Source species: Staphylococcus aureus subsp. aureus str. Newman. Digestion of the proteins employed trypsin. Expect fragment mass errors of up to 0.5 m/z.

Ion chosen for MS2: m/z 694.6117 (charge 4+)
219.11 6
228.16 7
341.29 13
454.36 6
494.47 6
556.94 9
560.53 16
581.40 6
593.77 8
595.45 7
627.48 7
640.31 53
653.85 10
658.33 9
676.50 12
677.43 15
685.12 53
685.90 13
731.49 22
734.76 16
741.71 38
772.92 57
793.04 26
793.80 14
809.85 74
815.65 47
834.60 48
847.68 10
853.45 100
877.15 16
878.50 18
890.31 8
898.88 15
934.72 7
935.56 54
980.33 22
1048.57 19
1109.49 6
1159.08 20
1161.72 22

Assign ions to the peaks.
627.48 → y10²⁺
685.12 → y11²⁺ +D
741.71 → y12²⁺ +I
834.60 → y13²⁺ +W
556.94 → y13³⁺
898.88 → y14²⁺ +Q
653.85 → y15³⁺ +Y
734.76 → y17³⁺ +LE
1159.08 → y18²⁺ +D
772.92 → y18³⁺
815.65 → y19³⁺ +Q
877.15 → y21³⁺ +AL
219.11 → b2 +FA
980.33 → b8 or y15²⁺

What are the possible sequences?
- FALQDLEYQWIDVTQHQFKPIR (0.99)

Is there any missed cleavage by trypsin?
It has none.